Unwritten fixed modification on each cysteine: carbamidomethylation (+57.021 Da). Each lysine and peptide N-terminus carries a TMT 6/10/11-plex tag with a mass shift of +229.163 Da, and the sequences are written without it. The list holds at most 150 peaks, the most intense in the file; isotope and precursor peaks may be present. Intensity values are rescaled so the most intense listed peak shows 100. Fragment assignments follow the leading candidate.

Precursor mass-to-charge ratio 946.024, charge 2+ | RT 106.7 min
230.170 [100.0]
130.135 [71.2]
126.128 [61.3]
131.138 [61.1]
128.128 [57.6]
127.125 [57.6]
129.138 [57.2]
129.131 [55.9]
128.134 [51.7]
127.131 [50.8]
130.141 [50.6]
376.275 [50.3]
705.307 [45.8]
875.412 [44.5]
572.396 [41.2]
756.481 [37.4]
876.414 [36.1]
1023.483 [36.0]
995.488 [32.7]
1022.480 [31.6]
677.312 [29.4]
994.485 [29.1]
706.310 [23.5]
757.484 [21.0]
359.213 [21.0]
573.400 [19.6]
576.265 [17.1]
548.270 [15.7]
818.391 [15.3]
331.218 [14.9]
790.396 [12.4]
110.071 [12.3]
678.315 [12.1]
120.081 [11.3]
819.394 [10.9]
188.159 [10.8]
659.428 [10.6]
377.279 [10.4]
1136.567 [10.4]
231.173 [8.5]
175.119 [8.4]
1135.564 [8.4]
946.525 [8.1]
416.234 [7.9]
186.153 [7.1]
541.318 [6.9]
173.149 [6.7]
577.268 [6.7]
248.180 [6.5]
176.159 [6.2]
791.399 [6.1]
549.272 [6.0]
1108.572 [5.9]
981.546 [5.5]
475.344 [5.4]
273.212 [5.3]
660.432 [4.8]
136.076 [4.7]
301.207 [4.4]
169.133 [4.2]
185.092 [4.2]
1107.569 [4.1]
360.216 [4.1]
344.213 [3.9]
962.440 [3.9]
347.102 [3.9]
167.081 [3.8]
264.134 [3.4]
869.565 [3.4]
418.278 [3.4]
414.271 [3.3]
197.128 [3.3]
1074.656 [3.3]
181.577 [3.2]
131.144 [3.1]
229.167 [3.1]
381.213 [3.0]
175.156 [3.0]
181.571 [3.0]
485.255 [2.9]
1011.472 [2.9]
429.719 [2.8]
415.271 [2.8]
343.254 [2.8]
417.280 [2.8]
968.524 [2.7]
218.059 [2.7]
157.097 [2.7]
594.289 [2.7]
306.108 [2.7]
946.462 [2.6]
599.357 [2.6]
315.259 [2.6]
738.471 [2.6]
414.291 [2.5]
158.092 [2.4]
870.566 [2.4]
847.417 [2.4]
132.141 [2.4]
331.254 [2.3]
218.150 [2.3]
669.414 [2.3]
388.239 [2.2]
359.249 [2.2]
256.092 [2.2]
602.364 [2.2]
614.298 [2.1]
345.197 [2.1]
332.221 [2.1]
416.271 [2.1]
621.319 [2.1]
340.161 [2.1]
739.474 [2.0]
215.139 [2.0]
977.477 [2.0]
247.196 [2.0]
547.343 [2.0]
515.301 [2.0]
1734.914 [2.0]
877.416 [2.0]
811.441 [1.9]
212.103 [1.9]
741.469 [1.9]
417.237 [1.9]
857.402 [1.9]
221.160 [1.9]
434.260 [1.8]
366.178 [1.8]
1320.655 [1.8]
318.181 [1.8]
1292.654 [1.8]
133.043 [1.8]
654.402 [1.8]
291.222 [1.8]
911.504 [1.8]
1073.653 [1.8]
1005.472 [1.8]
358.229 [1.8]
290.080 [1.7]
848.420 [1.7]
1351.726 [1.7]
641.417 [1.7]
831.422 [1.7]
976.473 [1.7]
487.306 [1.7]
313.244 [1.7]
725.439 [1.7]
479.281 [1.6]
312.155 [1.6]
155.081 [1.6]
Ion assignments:
y1: 376.275
y2: 475.344
y3: 572.396
y4: 659.428
y5: 756.481
y6: 869.565
y8: 1073.653
b1: 359.213
b2: 416.234
b3: 576.265
b4: 705.307
b5: 818.391
b6: 875.412
b7: 1022.480
b8: 1135.564
y1-NH3: 359.249
y4-H2O: 641.417
y5-H2O: 738.471
b6-H2O: 857.402
a1: 331.218
a2: 388.239
a3: 548.270
a4: 677.312
a5: 790.396
a6: 847.417
a7: 994.485
a8: 1107.569
int. PS-CO: 157.097
int. PS-H2O: 167.081
int. PV-CO: 169.133
int. PS: 185.092
int. PV: 197.128
int. GC: 218.059
int. CE: 290.080
int. IGF: 318.181
int. GCE: 347.102
int. PSPV: 381.213
Imm-F: 120.081
Imm-C(cam): 133.043
whole tag: 230.170
reporter ion: 126.128
reporter ion: 127.125
reporter ion: 127.131
reporter ion: 128.128
reporter ion: 128.134
reporter ion: 129.131
reporter ion: 129.138
reporter ion: 130.135
reporter ion: 130.141
reporter ion: 131.138
reporter ion: 131.144
reporter ion isotope: 132.141
whole tag isotope: 231.173
a1 isotope: 332.221
b1 isotope: 360.216
y1 isotope: 377.279
b2 isotope: 417.237
a3 isotope: 549.272
y3 isotope: 573.400
b3 isotope: 577.268
y4 isotope: 660.432
a4 isotope: 678.315
b4 isotope: 706.310
y5-H2O isotope: 739.474
y5 isotope: 757.484
a5 isotope: 791.399
b5 isotope: 819.394
a6 isotope: 848.420
y6 isotope: 870.566
b6 isotope: 876.414
b6 2nd isotope: 877.416
a7 isotope: 995.488
b7 isotope: 1023.483
b8 isotope: 1136.567
Candidate: EGCEIGFIPSPVK (prob. 0.99)
Modified residues: only the fixed ones
Molecular formula: C80[13C]8H141N17[15N]2O24S
Matched intensity: 86%
Backbone bonds with an ion: 12 of 12
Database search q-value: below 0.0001
Protein's organism: Mus musculus
Neutral mass: 1890.033 Da
Order not fixed by the main ion series: none

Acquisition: Derived from Mus musculus. The sample: strain: C57BL/6J background; material: hippocampus; time: postnatal day 20; extract: total proteome (phospho-enrichment flow-through), high-pH reversed-phase fraction; tmt mix: 5 control and 5 Ndr1/2 double knockout hippocampi; fraction: high-pH fraction 4. The protease here was trypsin. The peptide ions were fragmented by HCD; the mass spectrometer was Orbitrap Eclipse.